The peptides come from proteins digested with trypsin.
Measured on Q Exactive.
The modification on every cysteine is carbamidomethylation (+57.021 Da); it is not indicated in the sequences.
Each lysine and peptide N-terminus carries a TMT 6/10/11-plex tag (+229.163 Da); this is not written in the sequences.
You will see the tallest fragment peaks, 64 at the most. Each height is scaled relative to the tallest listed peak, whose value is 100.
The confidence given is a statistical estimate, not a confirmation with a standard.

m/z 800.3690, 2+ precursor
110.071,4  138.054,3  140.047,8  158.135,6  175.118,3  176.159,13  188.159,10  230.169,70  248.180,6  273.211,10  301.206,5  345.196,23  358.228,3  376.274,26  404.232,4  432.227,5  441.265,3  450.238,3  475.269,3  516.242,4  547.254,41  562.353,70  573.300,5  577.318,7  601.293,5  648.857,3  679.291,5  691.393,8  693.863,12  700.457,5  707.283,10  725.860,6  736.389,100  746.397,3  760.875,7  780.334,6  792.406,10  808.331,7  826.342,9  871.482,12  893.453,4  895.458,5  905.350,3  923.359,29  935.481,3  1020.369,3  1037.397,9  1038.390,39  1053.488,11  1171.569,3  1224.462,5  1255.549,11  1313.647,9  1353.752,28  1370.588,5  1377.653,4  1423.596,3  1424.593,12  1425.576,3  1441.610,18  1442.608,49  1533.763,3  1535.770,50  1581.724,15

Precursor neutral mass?
1598.723 Da, where the mass equals 2 times (m/z − 1.00728).

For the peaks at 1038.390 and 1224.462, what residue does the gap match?
The gap is 186.072, which matches tryptophan (W), residue mass 186.079.

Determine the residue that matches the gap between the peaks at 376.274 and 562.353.
Observed difference: 186.079. Matching residue: tryptophan (W). Residue mass: 186.079.

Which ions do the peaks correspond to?
whole tag at 230.169, b1 at 345.196, y1 at 376.274, a2 at 404.232, b2 at 432.227, b3 at 547.254, y2 at 562.353, a4 at 679.291, b4 at 707.283, a5 at 780.334, y4 at 792.406, b5 at 808.331, y5 at 893.453, b6-18 at 905.350, b6 at 923.359, b7-18 at 1020.369, b7 at 1038.390, y6 at 1053.488, b8 at 1224.462, y8 at 1255.549

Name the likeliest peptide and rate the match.
1) DSDCTN[+0.9840]DWK (secure, 99%)